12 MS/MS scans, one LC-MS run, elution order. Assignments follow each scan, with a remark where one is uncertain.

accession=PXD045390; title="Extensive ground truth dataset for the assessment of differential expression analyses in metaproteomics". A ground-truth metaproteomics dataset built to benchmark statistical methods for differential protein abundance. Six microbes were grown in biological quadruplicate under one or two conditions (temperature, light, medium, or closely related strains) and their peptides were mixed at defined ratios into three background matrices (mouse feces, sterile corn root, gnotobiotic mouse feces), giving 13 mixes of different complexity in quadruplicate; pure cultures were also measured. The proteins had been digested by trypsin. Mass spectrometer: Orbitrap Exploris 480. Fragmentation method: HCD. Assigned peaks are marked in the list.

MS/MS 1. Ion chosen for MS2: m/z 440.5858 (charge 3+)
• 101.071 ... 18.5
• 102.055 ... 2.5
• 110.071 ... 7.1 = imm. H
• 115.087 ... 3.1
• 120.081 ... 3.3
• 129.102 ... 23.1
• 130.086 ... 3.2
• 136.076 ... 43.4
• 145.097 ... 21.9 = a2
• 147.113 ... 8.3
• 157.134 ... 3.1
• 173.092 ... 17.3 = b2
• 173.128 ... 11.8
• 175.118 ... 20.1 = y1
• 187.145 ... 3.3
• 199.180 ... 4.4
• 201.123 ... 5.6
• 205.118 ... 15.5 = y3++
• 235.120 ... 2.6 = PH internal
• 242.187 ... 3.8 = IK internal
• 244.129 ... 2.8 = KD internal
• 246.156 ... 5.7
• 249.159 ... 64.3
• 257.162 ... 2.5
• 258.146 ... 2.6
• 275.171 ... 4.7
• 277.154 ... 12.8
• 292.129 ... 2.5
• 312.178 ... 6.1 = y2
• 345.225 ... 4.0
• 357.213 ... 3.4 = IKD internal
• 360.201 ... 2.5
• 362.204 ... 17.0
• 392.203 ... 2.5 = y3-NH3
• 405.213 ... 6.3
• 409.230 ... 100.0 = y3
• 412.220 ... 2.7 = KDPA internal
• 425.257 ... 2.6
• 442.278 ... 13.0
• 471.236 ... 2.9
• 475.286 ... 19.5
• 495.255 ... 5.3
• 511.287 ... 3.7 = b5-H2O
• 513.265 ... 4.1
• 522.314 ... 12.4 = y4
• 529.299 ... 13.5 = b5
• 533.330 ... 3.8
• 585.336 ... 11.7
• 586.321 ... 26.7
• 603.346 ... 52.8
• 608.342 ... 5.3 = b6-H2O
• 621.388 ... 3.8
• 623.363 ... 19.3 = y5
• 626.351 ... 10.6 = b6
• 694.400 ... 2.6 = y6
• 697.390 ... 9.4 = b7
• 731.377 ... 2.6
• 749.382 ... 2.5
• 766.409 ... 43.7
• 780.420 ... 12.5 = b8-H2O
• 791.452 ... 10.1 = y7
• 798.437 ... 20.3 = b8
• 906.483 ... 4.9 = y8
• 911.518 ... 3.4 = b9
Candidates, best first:
* TAIKDPATLPHR: confident

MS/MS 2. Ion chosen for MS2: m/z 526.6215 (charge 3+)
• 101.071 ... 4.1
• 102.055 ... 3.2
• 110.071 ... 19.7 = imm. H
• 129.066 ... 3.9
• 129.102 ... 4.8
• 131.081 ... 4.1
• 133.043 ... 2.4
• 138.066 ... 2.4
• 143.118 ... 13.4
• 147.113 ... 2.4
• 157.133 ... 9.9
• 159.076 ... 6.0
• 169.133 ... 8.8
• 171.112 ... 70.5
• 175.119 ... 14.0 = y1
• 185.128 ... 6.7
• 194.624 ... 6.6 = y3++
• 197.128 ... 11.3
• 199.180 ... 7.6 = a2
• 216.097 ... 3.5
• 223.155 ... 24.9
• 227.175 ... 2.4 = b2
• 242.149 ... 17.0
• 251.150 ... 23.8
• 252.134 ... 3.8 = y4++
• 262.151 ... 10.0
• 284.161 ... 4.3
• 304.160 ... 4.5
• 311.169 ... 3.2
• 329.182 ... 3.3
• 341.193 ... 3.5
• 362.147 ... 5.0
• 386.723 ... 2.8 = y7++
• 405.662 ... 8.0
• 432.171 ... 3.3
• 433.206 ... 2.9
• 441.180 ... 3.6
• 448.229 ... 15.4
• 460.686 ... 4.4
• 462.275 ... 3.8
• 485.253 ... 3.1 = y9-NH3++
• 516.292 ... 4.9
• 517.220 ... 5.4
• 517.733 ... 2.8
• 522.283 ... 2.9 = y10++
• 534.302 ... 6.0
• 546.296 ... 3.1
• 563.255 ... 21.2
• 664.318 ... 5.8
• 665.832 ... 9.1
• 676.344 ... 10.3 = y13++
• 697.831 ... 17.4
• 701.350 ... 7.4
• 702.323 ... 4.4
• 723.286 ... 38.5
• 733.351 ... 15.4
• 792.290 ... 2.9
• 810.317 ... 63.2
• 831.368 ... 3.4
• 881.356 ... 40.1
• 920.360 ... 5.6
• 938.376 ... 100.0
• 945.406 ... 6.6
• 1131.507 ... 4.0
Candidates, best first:
* ILGNHGVDVAVN(+0.98)GRR: possible

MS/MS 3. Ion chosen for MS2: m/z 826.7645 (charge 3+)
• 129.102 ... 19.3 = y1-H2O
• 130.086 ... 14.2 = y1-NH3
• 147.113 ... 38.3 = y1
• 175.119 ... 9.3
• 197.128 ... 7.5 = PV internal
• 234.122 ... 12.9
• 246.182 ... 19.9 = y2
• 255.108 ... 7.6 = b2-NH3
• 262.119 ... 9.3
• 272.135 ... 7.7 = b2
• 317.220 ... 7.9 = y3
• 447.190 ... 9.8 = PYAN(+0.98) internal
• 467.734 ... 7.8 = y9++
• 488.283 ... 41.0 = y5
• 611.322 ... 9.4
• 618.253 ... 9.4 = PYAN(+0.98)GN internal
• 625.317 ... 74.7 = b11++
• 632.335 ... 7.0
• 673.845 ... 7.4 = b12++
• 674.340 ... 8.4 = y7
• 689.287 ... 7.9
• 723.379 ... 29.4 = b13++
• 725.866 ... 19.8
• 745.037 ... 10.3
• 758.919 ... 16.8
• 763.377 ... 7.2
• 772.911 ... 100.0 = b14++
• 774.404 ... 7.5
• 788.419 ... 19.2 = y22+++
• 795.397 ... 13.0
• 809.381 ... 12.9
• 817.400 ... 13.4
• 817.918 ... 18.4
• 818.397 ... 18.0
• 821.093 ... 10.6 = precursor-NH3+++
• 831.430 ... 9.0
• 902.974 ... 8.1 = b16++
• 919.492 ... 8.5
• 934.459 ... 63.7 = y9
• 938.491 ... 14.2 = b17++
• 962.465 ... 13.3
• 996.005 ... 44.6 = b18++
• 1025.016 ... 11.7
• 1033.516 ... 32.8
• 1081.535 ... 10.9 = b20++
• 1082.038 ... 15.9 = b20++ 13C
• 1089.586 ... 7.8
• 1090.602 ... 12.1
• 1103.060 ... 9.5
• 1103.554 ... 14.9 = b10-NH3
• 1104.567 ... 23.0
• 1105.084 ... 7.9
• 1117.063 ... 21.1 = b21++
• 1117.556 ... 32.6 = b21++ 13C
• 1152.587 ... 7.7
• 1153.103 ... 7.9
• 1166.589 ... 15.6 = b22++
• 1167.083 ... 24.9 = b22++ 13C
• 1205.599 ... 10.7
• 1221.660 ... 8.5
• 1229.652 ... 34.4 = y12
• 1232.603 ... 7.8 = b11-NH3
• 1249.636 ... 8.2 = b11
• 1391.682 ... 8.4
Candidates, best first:
* DRPRPLENAAEPVVPYAN(+0.98)GNAVK: confident

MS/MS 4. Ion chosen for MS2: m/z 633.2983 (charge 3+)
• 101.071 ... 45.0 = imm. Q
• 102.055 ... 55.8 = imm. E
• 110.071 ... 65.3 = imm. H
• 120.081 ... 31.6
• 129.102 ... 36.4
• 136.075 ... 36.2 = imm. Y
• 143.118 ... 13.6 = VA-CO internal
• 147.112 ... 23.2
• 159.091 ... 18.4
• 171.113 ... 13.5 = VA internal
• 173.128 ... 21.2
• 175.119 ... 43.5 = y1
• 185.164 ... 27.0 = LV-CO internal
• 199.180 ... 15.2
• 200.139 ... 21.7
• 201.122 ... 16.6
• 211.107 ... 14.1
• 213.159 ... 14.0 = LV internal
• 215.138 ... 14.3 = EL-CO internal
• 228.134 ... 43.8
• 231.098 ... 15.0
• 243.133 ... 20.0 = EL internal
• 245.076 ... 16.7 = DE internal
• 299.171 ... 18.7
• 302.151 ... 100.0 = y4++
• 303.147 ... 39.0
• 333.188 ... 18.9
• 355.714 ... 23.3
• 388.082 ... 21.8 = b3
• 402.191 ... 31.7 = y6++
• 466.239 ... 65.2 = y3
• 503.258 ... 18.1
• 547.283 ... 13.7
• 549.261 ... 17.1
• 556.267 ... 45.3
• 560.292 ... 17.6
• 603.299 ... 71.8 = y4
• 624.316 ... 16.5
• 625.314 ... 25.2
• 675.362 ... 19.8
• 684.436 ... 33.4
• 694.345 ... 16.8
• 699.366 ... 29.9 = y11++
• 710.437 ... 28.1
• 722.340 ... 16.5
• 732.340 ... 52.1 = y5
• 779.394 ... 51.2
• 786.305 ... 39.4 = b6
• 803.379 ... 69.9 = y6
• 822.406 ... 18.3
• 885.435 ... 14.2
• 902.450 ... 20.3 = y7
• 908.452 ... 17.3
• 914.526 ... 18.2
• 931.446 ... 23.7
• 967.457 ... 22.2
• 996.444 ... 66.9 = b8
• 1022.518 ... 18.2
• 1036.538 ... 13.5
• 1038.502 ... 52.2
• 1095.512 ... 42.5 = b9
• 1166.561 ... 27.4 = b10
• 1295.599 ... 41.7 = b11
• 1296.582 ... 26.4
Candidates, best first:
* C(+39.99)DELERPLVAEHYQR: likely

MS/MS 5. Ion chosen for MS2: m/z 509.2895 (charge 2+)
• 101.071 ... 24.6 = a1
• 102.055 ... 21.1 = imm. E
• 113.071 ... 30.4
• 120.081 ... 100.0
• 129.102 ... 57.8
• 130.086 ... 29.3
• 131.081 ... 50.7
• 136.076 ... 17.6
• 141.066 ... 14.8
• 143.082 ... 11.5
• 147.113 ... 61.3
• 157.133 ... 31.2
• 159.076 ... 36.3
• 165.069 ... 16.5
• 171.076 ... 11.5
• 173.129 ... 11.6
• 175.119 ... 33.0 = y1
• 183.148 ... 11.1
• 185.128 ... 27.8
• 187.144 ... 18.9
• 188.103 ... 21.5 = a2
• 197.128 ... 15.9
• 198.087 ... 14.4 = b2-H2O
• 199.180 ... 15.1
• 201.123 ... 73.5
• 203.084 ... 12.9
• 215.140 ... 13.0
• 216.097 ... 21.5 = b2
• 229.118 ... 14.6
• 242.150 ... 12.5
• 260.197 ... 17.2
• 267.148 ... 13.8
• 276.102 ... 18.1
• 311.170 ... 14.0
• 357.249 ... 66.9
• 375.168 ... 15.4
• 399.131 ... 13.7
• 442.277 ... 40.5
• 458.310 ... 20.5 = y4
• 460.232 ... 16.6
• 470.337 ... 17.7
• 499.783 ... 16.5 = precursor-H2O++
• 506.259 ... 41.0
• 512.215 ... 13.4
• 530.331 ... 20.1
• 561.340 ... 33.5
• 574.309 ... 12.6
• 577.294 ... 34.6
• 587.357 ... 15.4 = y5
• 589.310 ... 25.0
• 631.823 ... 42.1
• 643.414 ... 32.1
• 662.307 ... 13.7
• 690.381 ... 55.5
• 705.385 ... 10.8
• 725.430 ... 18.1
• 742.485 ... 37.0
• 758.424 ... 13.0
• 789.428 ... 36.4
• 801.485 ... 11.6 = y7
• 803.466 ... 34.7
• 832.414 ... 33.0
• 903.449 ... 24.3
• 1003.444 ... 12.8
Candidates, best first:
* QSTLEGLLR selected as M+1: possible
* M(+15.99)QVILLER: unlikely

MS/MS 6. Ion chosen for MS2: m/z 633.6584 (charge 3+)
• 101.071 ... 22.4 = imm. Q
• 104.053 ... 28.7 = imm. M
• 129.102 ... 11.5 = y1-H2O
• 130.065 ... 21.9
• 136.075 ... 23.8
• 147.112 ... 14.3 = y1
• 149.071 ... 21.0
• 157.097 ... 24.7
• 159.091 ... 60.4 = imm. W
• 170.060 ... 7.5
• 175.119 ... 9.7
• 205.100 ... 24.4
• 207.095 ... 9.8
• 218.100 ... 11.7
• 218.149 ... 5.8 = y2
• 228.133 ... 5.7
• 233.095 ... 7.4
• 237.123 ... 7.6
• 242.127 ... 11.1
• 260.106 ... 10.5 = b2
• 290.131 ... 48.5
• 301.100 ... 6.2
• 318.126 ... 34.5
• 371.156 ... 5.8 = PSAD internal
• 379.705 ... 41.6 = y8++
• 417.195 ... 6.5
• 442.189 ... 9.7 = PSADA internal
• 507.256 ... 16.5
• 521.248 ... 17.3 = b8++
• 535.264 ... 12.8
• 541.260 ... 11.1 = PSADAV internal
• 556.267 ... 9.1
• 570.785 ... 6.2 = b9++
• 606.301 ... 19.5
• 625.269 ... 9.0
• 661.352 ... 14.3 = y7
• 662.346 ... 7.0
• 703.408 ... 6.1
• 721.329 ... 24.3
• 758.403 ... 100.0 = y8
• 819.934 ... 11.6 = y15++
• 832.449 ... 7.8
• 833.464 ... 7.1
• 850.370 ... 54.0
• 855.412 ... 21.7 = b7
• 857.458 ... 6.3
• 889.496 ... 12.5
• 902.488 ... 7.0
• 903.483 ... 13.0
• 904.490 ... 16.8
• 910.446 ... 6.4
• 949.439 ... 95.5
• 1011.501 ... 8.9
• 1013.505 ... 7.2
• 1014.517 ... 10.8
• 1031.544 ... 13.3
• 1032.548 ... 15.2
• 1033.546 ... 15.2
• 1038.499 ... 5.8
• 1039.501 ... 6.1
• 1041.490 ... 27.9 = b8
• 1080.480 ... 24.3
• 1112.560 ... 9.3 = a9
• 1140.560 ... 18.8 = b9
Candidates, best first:
* MQDNRPLWVPSADAVAK selected as M+1: probable

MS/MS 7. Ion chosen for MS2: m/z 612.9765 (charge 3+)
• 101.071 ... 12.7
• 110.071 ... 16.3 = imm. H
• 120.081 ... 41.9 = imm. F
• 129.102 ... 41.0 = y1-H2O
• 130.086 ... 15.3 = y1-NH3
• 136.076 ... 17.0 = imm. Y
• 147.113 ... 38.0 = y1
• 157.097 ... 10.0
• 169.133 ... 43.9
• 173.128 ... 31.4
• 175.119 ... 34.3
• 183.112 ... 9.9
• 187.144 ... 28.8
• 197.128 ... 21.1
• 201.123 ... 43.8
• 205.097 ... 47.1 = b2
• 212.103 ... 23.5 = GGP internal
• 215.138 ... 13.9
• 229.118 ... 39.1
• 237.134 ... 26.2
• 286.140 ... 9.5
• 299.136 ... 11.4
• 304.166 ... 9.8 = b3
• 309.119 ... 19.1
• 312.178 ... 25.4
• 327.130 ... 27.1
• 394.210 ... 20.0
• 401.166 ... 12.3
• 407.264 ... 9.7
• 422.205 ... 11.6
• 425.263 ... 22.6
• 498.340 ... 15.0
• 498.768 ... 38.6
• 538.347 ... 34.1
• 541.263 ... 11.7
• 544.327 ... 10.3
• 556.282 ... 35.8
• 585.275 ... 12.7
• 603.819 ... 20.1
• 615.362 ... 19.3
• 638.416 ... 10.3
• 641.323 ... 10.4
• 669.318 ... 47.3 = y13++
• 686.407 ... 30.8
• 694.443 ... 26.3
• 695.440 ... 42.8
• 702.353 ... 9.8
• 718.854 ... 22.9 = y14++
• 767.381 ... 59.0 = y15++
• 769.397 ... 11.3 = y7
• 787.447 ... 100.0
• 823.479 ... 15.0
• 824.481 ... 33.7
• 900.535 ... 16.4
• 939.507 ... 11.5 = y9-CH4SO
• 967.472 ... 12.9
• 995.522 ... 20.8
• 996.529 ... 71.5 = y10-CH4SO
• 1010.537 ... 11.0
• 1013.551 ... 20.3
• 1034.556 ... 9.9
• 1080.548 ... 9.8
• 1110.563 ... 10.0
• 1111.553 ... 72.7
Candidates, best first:
* FGVPVGYGGPHAAYM(+15.99)AVK: probable

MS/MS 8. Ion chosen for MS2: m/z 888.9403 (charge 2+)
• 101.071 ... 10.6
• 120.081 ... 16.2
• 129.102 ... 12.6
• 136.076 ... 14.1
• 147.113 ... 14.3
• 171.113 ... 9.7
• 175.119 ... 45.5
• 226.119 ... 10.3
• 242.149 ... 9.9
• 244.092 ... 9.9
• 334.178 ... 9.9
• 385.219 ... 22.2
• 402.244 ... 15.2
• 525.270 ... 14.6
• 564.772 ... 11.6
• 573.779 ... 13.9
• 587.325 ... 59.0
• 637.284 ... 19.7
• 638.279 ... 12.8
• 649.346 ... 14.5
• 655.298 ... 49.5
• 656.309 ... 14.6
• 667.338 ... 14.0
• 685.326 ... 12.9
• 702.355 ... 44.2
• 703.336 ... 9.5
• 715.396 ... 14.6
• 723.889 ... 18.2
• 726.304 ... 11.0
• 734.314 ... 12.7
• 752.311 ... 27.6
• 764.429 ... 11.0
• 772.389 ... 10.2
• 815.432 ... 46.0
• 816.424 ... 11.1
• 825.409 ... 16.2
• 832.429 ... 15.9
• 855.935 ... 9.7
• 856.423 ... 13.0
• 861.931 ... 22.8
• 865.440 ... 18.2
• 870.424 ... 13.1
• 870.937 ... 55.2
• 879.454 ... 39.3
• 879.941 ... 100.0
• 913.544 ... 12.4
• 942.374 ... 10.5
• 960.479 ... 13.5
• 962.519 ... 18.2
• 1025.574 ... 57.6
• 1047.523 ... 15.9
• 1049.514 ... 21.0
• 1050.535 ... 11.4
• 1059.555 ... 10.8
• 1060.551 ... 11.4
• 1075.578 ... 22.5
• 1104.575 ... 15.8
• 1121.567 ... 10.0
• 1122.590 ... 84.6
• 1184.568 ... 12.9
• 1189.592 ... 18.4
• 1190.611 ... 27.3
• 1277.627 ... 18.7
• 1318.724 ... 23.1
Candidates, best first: no confident match

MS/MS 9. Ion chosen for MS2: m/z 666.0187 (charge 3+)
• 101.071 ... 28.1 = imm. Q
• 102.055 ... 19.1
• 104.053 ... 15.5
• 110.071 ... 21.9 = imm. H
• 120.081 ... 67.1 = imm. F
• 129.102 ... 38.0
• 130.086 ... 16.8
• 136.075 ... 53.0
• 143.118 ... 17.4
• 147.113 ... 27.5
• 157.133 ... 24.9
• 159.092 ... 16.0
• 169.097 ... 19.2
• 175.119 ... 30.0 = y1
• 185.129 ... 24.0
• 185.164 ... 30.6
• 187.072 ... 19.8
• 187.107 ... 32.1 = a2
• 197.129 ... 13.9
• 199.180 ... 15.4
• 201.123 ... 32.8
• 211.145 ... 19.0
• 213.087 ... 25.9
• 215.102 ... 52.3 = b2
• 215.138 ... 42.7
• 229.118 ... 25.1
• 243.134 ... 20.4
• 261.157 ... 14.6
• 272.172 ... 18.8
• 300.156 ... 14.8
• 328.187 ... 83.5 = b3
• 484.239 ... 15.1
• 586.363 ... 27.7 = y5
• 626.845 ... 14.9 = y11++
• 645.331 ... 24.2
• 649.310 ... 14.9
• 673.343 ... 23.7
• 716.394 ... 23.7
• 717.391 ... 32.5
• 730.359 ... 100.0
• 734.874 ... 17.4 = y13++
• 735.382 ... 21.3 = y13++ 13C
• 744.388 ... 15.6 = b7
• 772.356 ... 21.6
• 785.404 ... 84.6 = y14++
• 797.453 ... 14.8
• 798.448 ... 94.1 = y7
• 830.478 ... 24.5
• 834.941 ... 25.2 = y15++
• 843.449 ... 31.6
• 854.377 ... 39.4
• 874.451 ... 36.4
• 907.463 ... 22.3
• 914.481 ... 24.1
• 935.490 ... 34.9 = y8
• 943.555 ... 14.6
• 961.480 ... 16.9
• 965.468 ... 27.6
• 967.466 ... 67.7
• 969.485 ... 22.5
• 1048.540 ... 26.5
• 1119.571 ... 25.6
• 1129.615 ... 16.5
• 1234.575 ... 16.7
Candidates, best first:
* VDLVTTDGFLHPN(+0.98)AVLQR: probable

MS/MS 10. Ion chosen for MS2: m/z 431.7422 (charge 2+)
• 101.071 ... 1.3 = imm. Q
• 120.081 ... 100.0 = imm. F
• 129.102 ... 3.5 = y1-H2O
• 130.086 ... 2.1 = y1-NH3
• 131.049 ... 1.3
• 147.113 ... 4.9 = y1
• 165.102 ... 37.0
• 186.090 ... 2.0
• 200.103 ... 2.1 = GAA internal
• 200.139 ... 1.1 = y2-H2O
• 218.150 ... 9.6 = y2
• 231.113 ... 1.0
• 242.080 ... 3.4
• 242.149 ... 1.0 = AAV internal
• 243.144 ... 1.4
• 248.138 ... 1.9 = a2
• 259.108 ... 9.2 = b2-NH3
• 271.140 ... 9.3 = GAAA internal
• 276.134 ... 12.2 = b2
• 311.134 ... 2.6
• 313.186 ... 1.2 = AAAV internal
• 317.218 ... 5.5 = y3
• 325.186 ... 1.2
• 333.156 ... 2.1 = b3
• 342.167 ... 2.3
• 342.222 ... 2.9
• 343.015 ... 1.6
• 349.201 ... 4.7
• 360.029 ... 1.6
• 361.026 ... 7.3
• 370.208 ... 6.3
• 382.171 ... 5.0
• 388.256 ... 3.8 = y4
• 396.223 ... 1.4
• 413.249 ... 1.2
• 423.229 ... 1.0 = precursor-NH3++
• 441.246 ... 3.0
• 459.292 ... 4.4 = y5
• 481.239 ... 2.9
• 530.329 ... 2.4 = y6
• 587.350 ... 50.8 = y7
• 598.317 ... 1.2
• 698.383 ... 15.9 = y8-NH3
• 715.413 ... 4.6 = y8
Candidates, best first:
* FQGAAAVAK: confident

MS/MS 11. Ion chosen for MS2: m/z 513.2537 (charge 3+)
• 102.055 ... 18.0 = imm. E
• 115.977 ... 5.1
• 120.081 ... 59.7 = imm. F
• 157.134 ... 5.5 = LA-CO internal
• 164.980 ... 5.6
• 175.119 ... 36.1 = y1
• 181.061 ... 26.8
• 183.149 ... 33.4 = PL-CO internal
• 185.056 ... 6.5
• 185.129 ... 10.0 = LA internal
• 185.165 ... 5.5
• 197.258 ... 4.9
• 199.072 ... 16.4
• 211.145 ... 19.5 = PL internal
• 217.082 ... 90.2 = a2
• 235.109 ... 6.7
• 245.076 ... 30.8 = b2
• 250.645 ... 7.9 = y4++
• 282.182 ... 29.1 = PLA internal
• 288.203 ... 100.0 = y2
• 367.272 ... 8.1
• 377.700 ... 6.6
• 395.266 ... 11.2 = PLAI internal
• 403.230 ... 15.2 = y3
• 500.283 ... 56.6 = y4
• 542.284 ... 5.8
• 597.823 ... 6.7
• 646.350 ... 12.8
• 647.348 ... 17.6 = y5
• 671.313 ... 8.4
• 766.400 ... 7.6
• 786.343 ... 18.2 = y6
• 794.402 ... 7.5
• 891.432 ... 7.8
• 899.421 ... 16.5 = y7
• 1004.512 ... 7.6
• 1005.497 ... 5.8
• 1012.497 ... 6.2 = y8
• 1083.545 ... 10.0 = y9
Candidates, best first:
* DEPLAILDFPDIR and an aluminium ion in place of three protons (+23.958 Da), position not fixed by the fragments: probable

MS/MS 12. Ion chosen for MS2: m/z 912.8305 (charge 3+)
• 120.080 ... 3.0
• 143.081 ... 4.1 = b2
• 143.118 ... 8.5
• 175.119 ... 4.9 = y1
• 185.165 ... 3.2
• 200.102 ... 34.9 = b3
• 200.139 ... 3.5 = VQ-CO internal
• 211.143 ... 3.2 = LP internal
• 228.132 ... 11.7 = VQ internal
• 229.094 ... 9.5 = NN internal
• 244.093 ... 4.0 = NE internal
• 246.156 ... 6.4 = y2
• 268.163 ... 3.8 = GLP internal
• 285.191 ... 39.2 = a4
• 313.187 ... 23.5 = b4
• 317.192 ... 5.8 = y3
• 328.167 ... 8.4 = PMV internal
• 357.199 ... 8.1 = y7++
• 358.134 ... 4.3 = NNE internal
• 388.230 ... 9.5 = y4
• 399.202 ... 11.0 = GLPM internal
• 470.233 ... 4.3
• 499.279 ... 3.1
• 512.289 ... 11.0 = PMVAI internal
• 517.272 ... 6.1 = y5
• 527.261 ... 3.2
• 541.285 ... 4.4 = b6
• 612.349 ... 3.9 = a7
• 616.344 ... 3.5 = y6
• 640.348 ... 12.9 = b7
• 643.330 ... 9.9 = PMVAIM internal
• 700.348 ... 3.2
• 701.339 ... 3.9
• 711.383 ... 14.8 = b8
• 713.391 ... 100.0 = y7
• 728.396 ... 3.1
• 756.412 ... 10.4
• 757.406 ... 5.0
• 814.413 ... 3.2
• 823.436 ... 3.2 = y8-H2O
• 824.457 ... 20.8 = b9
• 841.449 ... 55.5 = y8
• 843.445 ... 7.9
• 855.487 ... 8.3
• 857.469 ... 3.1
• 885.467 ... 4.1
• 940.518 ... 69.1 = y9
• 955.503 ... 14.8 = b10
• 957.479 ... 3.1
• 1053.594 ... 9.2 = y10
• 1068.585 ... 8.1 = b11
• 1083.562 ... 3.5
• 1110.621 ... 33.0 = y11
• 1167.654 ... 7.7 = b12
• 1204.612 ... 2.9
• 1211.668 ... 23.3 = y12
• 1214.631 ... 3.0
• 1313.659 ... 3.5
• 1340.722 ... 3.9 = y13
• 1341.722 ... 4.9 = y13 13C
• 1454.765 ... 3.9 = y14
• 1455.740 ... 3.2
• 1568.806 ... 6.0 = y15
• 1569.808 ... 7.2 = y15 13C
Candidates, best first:
* AAGLPMVAIMLVNNETGIVQPVEAAAR selected as M+1: confident